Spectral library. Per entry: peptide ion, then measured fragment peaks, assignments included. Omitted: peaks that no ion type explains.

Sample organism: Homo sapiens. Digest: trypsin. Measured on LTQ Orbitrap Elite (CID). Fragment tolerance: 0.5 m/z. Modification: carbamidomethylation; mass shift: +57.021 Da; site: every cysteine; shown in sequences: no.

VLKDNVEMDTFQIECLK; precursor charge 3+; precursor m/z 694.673
420.35; 0.27 = y3
549.26; 1.00 = y4
550.37; 0.21 = y4 isotope
568.51; 0.14 = y9-H2O 2+
573.70; 0.17 = b10 2+
662.36; 0.88 = y5
663.45; 0.20 = y5 isotope
767.60; 0.29 = b13 2+
773.41; 0.14 = y6-NH3
790.55; 0.81 = y6
791.66; 0.23 = y6 isotope
798.61; 0.36 = b7
831.85; 0.29 = b14 2+
912.20; 0.16 = b15 2+
935.73; 0.25 = y15 2+
937.60; 0.32 = y7
968.83; 0.23 = b16 2+
Posterior probability: 99%